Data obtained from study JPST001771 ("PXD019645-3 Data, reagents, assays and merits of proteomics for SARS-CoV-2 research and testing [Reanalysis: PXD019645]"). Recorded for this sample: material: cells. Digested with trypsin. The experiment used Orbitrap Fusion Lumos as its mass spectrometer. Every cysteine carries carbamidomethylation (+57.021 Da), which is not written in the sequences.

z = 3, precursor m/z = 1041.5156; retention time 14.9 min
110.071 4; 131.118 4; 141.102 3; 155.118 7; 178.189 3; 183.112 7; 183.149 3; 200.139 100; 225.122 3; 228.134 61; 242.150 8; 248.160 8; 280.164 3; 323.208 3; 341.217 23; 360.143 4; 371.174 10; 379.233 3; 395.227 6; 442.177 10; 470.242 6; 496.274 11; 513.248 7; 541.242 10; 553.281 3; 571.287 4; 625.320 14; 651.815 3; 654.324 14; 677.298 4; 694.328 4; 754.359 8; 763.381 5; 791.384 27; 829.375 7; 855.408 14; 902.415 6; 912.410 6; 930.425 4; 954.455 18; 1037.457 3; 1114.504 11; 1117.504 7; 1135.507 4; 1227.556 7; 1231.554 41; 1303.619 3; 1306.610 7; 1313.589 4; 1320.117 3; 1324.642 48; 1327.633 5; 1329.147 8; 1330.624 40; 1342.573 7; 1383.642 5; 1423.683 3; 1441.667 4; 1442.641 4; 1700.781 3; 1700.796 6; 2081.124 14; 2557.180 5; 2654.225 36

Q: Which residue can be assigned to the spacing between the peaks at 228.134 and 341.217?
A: Gap 113.083: leucine or isoleucine (L/I), residue mass 113.084.

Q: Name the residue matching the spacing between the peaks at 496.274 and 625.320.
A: The step is 129.046; glutamate (E) has residue mass 129.043 and matches it.

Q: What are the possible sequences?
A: NIIQPPSCVLHYYNVPLCVTEETFTK (99%)

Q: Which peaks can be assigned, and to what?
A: 110.071 = imm(H), 200.139 = a2, 228.134 = b2, 242.150 = int(IQ), 248.160 = y2, 323.208 = b3-H2O, 341.217 = b3, 371.174 = int(PLC), 395.227 = y3, 442.177 = int(PPSC), 470.242 = int(VPLC), 496.274 = y4, 541.242 = int(PPSCV), 571.287 = int(PLCVT), 625.320 = y5, 654.324 = int(PPSCVL), 694.328 = int(PSCVLH), 754.359 = y6, 855.408 = y7, 1114.504 = y9, 1324.642 = y11, 1327.633 = y22(2+)

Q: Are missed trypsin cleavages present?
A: None present.

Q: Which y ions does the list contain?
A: y2, y3, y4, y5, y6, y7, y9, y11 and y22.

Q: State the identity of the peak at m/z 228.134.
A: m/z 228.134 is b2: the first 2 residues (NI), charge 1+.